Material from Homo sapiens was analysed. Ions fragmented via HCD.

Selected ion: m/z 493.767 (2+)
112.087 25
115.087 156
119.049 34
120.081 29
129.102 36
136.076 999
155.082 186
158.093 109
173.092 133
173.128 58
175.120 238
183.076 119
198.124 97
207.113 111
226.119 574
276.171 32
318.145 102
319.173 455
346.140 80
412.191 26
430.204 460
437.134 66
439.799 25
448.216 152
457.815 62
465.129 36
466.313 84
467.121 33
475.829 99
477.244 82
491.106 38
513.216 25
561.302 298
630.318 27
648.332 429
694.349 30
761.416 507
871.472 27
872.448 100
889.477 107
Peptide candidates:
1. PQISLEGSR | 0.99
PTMs: none
Monoisotopic mass: 985.5193 Da
Intensity explained: 57%
Cleavages seen: 7 of 8
Neutral mass: 985.519 Da
Order not shown by the fragments: G7-S8
Peak identities:
226.119	b_2
761.416	y_7
430.204	y_4-H2O
319.173	y_3
648.332	y_6
561.302	y_5
175.120	y_1
448.216	y_4
158.093	y_1-NH3
889.477	y_8
872.448	y_8-NH3
198.124	a_2
871.472	y_8-H2O
630.318	y_6-H2O
112.087	imm(R-NH3)